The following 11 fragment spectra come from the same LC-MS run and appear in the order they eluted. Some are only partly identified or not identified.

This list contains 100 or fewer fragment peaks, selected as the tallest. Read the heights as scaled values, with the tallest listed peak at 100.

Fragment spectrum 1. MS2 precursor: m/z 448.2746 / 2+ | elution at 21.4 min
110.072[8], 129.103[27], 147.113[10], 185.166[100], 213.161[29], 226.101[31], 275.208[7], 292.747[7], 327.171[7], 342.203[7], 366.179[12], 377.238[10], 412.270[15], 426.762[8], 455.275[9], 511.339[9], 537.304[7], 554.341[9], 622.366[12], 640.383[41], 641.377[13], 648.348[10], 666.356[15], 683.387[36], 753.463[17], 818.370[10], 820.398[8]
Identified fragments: 147.11: y(1) +K; 275.21: y(2) +K; 412.27: y(3) +H; 511.34: y(4) +V; 640.38: y(5) +E; 753.46: y(6) +I; 377.24: y(6)^2; 129.10: y(1)-H2O; 622.37: y(5)-H2O; 342.20: int. IEV; 366.18: int. EVH; 110.07: imm(H)
Proposed sequence: [Carbamyl]-VIEVHKK (fair); or VIEVHK[Carbamyl]K (speculative)
These differ only in where the modification sits.

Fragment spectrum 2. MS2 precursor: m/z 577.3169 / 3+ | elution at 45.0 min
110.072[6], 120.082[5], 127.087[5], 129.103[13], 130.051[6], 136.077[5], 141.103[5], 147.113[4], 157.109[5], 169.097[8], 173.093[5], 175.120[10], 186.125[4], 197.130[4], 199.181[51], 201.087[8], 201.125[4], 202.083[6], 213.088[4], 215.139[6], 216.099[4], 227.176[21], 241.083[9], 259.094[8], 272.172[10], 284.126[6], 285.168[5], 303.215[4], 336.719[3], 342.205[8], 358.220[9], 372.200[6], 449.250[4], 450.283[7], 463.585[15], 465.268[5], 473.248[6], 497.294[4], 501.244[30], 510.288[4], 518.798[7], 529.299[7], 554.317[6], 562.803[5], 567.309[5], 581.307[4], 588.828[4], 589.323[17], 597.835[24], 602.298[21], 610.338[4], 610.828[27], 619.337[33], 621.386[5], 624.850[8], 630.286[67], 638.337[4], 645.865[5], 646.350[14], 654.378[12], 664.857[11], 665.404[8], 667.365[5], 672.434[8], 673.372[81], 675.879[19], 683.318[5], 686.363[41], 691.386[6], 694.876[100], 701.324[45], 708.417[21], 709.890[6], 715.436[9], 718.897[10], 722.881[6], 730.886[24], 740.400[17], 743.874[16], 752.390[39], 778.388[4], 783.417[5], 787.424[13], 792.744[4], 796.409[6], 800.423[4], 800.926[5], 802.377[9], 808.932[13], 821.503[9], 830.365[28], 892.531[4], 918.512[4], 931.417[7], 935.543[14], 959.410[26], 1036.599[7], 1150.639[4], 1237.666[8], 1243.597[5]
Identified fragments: 175.12: y(1) +R; 715.44: y(6); 358.22: y(6)^2; 465.27: y(8)^2 +VD; 529.30: y(9)^2 +Q; 610.83: y(10)^2 +Y; 646.35: y(11)^2 +A; 694.88: y(12)^2 +P; 463.59: y(12)^3; 752.39: y(13)^2 +D; 808.93: y(14)^2 +L; 227.18: b(2) +IL; 342.21: b(3) +D; 157.11: y(1)-H2O; 686.36: y(12)-NH3^2; 743.87: y(13)-NH3^2; 800.42: y(14)-NH3^2; 199.18: a(2); 284.13: int. DPA; 136.08: imm(Y); 800.93: y(14)-NH3^2 13C
Proposed sequence: ILDPAYQVDK[Carbamyl]GGRVR (fair)

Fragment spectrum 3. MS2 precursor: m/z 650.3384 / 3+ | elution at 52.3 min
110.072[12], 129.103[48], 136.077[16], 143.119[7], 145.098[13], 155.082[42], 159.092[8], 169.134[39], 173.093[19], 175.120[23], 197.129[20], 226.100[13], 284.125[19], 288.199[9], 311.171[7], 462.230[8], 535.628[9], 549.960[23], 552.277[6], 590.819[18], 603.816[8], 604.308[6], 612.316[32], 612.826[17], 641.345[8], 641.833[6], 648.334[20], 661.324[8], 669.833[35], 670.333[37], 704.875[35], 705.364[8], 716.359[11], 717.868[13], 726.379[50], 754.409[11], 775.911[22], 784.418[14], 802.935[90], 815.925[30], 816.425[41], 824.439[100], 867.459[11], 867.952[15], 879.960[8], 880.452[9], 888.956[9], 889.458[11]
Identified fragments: none made
Proposed sequence: no peptide assigned

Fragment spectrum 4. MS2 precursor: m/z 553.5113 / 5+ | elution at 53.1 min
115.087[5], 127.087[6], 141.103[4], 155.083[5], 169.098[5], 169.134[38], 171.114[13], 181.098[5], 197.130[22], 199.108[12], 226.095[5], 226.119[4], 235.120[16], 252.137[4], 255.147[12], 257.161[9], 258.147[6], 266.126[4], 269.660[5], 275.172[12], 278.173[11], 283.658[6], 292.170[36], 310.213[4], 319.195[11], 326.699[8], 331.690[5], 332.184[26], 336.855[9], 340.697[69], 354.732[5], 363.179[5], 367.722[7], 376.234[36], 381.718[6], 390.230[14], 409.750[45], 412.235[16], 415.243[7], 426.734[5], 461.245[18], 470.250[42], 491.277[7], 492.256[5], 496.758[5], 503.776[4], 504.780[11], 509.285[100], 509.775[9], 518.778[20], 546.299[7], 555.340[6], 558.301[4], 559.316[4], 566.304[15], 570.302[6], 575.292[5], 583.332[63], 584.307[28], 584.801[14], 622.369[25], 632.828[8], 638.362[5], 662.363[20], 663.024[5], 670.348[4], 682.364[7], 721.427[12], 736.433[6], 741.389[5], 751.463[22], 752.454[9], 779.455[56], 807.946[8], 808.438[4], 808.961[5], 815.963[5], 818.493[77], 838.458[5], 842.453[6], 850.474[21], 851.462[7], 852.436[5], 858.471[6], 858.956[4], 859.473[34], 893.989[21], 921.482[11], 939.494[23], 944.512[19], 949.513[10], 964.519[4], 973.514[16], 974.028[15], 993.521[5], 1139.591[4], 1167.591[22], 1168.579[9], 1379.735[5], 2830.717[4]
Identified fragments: 275.17: y(2) +QK; 412.24: y(3) +H; 509.29: y(4) +P; 255.15: y(4)^2; 622.37: y(5) +I; 818.49: y(7) +PV; 409.75: y(7)^2; 807.95: y(14)^2; 858.47: y(15)^2 +T; 893.99: y(16)^2 +A; 944.51: y(17)^2 +T; 662.36: y(18)^3 +P; 415.24: b(3) +[Carbamyl]-SKR; 583.33: b(5) +PA; 292.17: b(5)^2; 340.70: b(6)^2 +P; 779.46: b(7) +V; 390.23: b(7)^2; 815.96: b(15)^2; 859.47: b(16)^2 +S; 973.51: b(18)^2 +PM; 257.16: y(2)-H2O; 258.15: y(2)-NH3; 491.28: y(4)-H2O; 492.26: y(4)-NH3; 566.30: b(5)-NH3; 283.66: b(5)-NH3^2; 331.69: b(6)-H2O^2; 332.18: b(6)-NH3^2; 381.72: b(7)-NH3^2; 850.47: b(16)-H2O^2; 964.52: b(18)-H2O^2; 555.34: a(5); 751.46: a(7); 141.10: int. PA-CO; 169.10: int. PA; 169.13: int. PV-CO; 171.11: int. PT-CO; 181.10: int. PT-H2O; 197.13: int. PV; 199.11: int. PT; 235.12: int. PH; 266.13: int. HQ; 310.21: int. PVI; 363.18: int. PHQ
Proposed sequence: [Carbamyl]-SKRPAPVPTATPRIDSPMPVIPHQK (fair); or SK[Carbamyl]RPAPVPTATPRIDSPMPVIPHQK (speculative)
These differ only in where the modification sits.
Protein match: LIM domain-binding protein 3 isoform X1 (LDB3, A0A6J0ULN4)
Protein's organism: Pogona vitticeps

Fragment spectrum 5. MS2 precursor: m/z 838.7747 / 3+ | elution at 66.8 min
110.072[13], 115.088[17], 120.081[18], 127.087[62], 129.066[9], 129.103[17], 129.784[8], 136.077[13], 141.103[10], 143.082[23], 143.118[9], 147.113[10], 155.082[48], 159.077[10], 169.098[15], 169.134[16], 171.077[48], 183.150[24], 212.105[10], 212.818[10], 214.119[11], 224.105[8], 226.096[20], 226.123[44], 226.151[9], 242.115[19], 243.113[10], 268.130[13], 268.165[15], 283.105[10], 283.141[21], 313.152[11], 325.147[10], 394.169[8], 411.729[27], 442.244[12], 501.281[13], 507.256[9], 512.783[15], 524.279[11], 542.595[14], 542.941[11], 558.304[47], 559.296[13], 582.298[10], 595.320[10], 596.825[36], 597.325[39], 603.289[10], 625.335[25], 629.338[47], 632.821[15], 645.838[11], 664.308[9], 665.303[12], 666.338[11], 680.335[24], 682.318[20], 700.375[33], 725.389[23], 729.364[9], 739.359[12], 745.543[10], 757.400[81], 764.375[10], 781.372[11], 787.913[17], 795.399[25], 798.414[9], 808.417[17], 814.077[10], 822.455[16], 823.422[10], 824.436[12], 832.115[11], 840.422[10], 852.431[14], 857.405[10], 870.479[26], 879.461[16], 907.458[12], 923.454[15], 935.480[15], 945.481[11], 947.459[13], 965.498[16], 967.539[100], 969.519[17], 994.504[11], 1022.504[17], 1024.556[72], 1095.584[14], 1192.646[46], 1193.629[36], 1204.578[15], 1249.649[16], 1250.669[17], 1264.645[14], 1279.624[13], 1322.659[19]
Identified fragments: 501.28: y(5); 558.30: y(6) +G; 629.34: y(7) +A; 700.38: y(8) +A; 757.40: y(9) +G; 870.48: y(10) +L; 967.54: y(11) +P; 1024.56: y(12) +G; 512.78: y(12)^2; 1095.58: y(13) +A; 1192.65: y(14) +P; 596.83: y(14)^2; 1249.65: y(15) +G; 625.34: y(15)^2; 682.32: b(8); 795.40: b(9) +I; 852.43: b(10) +G; 923.45: b(11) +A; 1264.65: b(15); 664.31: b(8)-H2O; 268.17: int. GPL; 283.14: int. GPQ; 597.33: y(14)^2 13C
Proposed sequence: GDVGPQGAIGAVGNAGPAGPLGAAGPAGTR isolated at M+1 (firm)
Explained intensity: 38%
Protein match: Collagen alpha-2(I) chain (COL1A2, A0ABM5GML4)
Protein's organism: Pogona vitticeps

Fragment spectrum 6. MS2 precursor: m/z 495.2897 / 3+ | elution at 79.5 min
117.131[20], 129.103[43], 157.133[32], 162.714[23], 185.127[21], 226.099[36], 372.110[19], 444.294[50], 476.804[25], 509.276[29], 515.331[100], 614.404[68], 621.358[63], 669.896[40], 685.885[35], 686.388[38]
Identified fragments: 444.29: y(4); 515.33: y(5) +A; 614.40: y(6) +V; 476.80: y(9)^2 +PQI; 185.13: b(2) +AL; 157.13: a(2)
Proposed sequence: ALMQSPQIVAAVVR isolated at M+1 (good)
Explained intensity: 46%

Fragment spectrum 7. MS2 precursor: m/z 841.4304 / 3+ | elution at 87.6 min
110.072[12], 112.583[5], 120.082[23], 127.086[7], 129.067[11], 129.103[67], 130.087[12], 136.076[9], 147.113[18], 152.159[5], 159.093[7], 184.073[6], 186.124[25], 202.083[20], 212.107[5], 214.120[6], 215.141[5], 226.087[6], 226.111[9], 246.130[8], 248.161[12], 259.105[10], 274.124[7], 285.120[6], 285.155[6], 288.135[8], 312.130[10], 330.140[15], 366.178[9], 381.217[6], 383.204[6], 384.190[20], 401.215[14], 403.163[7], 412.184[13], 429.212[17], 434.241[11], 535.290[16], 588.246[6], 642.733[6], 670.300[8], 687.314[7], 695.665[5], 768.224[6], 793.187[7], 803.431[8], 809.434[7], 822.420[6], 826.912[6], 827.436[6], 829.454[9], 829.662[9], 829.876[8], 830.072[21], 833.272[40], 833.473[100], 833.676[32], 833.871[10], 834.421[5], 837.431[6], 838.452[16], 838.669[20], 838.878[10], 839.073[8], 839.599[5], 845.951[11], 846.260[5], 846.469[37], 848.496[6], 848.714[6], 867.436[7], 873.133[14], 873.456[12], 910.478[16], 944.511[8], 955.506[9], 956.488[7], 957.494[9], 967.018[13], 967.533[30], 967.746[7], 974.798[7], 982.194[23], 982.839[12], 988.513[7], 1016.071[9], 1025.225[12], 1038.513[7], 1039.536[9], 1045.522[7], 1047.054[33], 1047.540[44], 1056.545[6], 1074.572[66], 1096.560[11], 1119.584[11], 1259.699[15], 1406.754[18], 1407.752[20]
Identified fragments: 147.11: y(1) +K; 248.16: y(2) +T; 434.24: y(3) +W; 535.29: y(4) +T; 846.47: y(7) +PTI; 1074.57: y(9) +PM; 1259.70: y(11) +GK; 1406.75: y(12) +F; 845.95: y(15)^2 +ANV; 910.48: y(16)^2 +E; 967.02: y(17)^2 +L; 1096.56: y(19)^2 +VC[Carbamidomethyl]; 129.07: b(2) +AG; 330.14: b(4) +SN; 429.21: b(5) +V; 129.10: y(1)-H2O; 130.09: y(1)-NH3; 829.45: y(7)-NH3; 1056.55: y(9)-H2O; 837.43: y(15)-NH3^2; 1038.51: y(18)-NH3^2; 312.13: b(4)-H2O; 412.18: b(5)-NH3; 401.22: a(5); 259.11: int. GSN; 285.16: int. ANV; 403.16: int. C[Carbamidomethyl]LE; 120.08: imm(F); 159.09: imm(W); 1407.75: y(12) 13C
Proposed sequence: AGSNVC[Carbamidomethyl]LEANVFGKPMPTITWTK isolated at M+1 (firm)
Explained intensity: 38%
Protein match: Titin (TTN, A0ABM5EUM0)
Protein's organism: Pogona vitticeps

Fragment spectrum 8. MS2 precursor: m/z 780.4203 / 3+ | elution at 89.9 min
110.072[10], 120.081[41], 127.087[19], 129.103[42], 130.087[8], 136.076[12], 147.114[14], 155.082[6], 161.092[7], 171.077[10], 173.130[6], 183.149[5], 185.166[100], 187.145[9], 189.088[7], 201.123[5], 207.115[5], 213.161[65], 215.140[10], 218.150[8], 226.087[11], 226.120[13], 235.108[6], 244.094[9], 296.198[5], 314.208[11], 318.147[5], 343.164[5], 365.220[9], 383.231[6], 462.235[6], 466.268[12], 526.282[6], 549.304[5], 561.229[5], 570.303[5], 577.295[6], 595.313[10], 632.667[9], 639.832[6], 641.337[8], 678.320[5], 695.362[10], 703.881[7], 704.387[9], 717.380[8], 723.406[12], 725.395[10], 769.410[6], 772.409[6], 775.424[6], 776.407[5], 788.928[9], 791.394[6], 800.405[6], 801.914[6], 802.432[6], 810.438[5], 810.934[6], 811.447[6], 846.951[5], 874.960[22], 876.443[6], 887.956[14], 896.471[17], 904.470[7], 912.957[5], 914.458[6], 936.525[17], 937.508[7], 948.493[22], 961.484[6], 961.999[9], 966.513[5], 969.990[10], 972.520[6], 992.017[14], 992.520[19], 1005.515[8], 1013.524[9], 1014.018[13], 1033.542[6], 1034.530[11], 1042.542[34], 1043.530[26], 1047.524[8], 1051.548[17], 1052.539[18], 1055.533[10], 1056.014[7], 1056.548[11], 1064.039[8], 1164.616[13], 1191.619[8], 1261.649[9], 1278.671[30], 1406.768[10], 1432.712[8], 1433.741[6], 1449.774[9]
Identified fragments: 147.11: y(1) +K; 218.15: y(2) +A; 365.22: y(3) +F; 466.27: y(4) +T; 595.31: y(5) +E; 723.41: y(6) +K; 936.53: y(8) +NV; 1051.55: y(9) +D; 526.28: y(9)^2; 1164.62: y(10) +L; 1278.67: y(11) +N; 639.83: y(11)^2; 1449.77: y(12) +K[Carbamyl]; 725.40: y(12)^2; 810.44: y(14)^2 +AV; 896.47: y(16)^2 +GD; 969.99: y(17)^2 +F; 1013.52: y(18)^2 +S; 1064.04: y(19)^2 +T; 213.16: b(2) +VL; 314.21: b(3) +T; 791.39: b(8); 129.10: y(1)-H2O; 130.09: y(1)-NH3; 201.12: y(2)-NH3; 577.30: y(5)-H2O; 1033.54: y(9)-H2O; 1034.53: y(9)-NH3; 1261.65: y(11)-NH3; 887.96: y(16)-NH3^2; 961.48: y(17)-NH3^2; 1055.53: y(19)-NH3^2; 296.20: b(3)-H2O; 383.23: b(4)-H2O; 800.41: b(15)-NH3^2; 1052.54: b(19)-H2O^2; 185.17: a(2); 161.09: int. TS-CO; 171.08: int. TS-H2O; 187.15: int. LT-CO; 189.09: int. TS; 207.12: int. SF-CO; 215.14: int. LT; 235.11: int. SF; 244.09: int. GDA; 343.16: int. NLD; 120.08: imm(F); 810.93: y(14)^2 13C; 1014.02: y(18)^2 13C
Proposed sequence: VLTSFGDAVK[Carbamyl]NLDNVKETFAK (good)
Explained intensity: 59%
Protein match: Hemoglobin subunit beta-2-like (LOC140701279, A0ABM5FVK9)
Protein's organism: Pogona vitticeps

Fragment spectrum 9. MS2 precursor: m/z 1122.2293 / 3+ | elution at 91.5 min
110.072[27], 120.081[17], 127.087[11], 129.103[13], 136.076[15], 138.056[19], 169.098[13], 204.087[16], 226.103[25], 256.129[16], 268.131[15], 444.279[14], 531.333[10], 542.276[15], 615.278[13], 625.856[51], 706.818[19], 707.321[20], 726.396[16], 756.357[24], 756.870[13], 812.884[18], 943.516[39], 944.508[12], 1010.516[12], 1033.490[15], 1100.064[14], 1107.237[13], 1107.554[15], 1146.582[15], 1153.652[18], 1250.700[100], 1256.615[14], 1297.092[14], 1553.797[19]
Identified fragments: 444.28: y(4); 943.52: y(9); 1153.65: y(11) +PL; 1250.70: y(12) +P; 625.86: y(12)^2; 1553.80: y(15) +SSE; 169.10: b(2) +AP; 256.13: b(3) +S; 615.28: b(6) +PFD; 706.82: b(13)^2; 756.36: b(14)^2 +V; 812.88: b(15)^2 +I; 129.10: y(1)-H2O; 1100.06: y(20)-H2O^2; 110.07: imm(H); 120.08: imm(F); 136.08: imm(Y); 707.32: b(13)^2 13C
Proposed sequence: APSPFDSPQGYQHVIWSSEPPLPEVSSPSLK isolated at M+1 (good)
Explained intensity: 64%
Protein match: Protein POF1B (POF1B, A0A6J0SJC7)
Protein's organism: Pogona vitticeps

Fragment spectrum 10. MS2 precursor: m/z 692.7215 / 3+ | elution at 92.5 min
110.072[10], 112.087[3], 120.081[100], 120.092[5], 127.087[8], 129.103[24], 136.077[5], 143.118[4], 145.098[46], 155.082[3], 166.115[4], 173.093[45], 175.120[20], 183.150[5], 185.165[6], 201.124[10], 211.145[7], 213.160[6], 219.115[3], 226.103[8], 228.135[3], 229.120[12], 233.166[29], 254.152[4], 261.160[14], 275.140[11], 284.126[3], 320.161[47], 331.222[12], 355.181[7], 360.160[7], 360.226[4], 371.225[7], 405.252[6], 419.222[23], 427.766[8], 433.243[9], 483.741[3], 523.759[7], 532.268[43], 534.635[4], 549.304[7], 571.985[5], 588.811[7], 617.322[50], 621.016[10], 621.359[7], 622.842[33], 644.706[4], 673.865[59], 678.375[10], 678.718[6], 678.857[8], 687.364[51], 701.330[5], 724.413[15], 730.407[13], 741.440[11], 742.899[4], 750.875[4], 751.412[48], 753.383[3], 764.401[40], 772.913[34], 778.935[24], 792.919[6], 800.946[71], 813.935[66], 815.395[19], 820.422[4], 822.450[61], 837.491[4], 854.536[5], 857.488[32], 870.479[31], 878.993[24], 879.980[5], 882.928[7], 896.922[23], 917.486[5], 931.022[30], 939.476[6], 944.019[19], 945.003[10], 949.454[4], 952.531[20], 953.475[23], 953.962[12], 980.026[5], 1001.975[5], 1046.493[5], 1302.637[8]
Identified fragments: 175.12: y(1) +R; 331.22: y(2) +R; 166.12: y(2)^2; 741.44: y(6); 371.23: y(6)^2; 427.77: y(7)^2 +L; 549.30: y(9)^2 +NE; 622.84: y(10)^2 +F; 687.36: y(11)^2 +E; 772.91: y(12)^2 +K[Carbamyl]; 822.45: y(13)^2 +V; 878.99: y(14)^2 +I; 952.53: y(15)^2 +F; 173.09: b(2) +TA; 320.16: b(3) +F; 433.24: b(4) +I; 724.41: y(6)-NH3; 837.49: y(7)-NH3; 678.86: y(11)-NH3^2; 764.40: y(12)-NH3^2; 813.94: y(13)-NH3^2; 870.48: y(14)-NH3^2; 944.02: y(15)-NH3^2; 155.08: b(2)-H2O; 145.10: a(2); 405.25: a(4); 183.15: int. LP-CO; 185.17: int. IV-CO; 211.15: int. LP; 213.16: int. IV; 219.12: int. AF; 233.17: int. FI-CO; 261.16: int. FI; 112.09: imm(R-NH3); 120.08: imm(F)
Proposed sequence: TAFIVK[Carbamyl]EFNELPAIERR (good)
Explained intensity: 52%
Protein match: Collagen alpha-3(VI) chain isoform X2 (COL6A3, A0A6J0UD58)
Protein's organism: Pogona vitticeps

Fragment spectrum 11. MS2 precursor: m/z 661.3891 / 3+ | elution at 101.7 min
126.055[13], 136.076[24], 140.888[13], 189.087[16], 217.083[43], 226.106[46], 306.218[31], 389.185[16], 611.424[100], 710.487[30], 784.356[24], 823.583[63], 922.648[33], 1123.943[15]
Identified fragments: 611.42: y(5); 306.22: y(5)^2; 710.49: y(6) +V; 823.58: y(7) +L; 922.65: y(8) +V; 217.08: b(2) +SE; 784.36: b(8); 189.09: a(2); 389.19: int. PQY; 136.08: imm(Y)
Proposed sequence: SEAAAEPQYLVLVPLLIR (tentative); or SEAAAEPQYLVLVPILIR (tentative)
I/L variants: identical fragment masses.

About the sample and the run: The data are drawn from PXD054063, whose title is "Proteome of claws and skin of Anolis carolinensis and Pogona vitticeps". Organisms in this study: Anolis carolinensis and Pogona vitticeps. The study tests whether genes linked to claws (hair keratin homologs and epidermal differentiation complex genes EDYM1 and EDCCs) are expressed as proteins in lizard claws. Claws or claw-bearing toes and skin of the green anole and bearded dragon were compared by shotgun proteomics. Experimental condition: material: back skin. The protein sample was treated with trypsin for digestion. Spectra were acquired by HCD fragmentation; the instrument was Orbitrap Exploris 480.